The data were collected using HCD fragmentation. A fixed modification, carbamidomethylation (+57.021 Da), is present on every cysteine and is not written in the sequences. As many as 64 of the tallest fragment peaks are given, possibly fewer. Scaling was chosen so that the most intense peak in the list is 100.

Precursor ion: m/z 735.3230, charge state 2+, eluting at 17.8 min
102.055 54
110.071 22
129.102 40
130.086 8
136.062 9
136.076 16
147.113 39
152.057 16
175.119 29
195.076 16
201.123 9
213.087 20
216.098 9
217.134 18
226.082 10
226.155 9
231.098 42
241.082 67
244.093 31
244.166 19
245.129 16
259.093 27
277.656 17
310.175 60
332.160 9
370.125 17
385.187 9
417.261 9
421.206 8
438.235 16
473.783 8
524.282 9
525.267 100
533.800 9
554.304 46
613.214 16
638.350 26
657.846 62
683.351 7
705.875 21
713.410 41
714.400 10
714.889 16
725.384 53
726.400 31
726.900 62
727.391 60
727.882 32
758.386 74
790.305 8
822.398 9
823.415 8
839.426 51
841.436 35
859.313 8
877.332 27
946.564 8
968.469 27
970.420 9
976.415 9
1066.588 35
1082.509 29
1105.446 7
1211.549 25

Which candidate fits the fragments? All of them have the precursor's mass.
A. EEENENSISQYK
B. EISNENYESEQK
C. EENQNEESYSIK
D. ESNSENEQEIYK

Candidate A: EEENENSISQYK.

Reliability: 0.99
Explained peaks:
m/z 102.055: a1
m/z 129.102: y1-H2O
m/z 130.086: y1-NH3
m/z 136.076: imm Y
m/z 147.113: y1
m/z 201.123: internal SI
m/z 216.098: internal SQ
m/z 226.082: internal EN-H2O
m/z 231.098: a2
m/z 241.082: b2-H2O
m/z 244.093: internal EN
m/z 259.093: b2
m/z 310.175: y2
m/z 370.125: b3-H2O
m/z 421.206: y3-NH3
m/z 438.235: y3
m/z 525.267: y4
m/z 613.214: b5-H2O
m/z 638.350: y5
m/z 725.384: y6
m/z 822.398: y7-NH3
m/z 839.426: y7
m/z 968.469: y8
m/z 1082.509: y9
m/z 1211.549: y10